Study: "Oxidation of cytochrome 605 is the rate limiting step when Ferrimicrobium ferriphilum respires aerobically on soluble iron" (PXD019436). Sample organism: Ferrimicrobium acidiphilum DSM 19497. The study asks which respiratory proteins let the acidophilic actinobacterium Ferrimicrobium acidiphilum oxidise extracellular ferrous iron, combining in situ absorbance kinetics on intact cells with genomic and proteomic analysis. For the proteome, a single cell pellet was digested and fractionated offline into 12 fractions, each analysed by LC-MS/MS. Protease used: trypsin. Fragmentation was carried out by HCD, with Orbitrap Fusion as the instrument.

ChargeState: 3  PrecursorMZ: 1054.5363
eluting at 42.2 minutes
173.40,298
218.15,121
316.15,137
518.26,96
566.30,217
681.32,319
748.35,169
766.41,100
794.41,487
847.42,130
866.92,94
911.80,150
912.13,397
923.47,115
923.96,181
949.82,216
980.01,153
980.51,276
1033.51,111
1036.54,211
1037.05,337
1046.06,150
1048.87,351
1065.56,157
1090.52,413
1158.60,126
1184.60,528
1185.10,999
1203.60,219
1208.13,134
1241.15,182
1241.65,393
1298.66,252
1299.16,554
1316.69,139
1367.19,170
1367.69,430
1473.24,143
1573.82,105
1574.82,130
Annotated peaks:
218.15: y2+
518.26: y5+
748.35: y7+
847.42: y8+
1033.51: y9+
1090.52: y10+
1203.60: y11+
1316.69: y12+
1573.82: y15+
1184.60: y23++
1241.15: y24++
1298.66: y25++
1367.19: y26++
316.15: b3+
566.30: b5+
681.32: b6+
794.41: b7+
866.92: b17++
923.47: b18++
980.01: b19++
1036.54: b20++
766.41: a7+
1048.87: precursor-NH3+++
923.96: b18++ 13C
980.51: b19++ 13C
1037.05: b20++ 13C
1185.10: y23++ 13C
1241.65: y24++ 13C
1299.16: y25++ 13C
1367.69: y26++ 13C
1574.82: y15+ 13C
Hits: {"ISDIHDLPSATFGPHGSLLLGWVTEQGDAK": "firm"}
Elemental formula: C142H217N37O45
Monoisotopic mass: 3160.5829 Da
Intensity explained: 82%
Bond coverage: 15 of 29
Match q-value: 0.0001
Protein's organism: Ferrimicrobium acidiphilum